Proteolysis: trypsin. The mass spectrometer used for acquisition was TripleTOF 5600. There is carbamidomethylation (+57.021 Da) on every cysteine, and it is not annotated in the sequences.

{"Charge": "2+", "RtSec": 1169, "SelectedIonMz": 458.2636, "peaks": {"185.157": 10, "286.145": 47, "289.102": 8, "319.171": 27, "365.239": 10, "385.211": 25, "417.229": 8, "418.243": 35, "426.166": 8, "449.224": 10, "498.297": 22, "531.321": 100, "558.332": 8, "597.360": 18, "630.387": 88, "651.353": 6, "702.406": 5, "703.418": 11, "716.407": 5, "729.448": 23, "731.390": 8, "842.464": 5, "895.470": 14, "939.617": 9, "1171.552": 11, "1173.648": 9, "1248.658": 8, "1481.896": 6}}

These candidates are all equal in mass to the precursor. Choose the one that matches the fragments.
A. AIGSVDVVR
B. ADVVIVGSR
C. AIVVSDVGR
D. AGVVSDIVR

It is B, ADVVIVGSR.

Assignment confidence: 99%
Annotation: 286.145 (b_3) | 319.171 (y_3) | 365.239 (y_7²⁺) | 385.211 (b_4) | 418.243 (y_4) | 498.297 (b_5) | 531.321 (y_5) | 597.360 (b_6) | 630.387 (y_6) | 729.448 (y_7)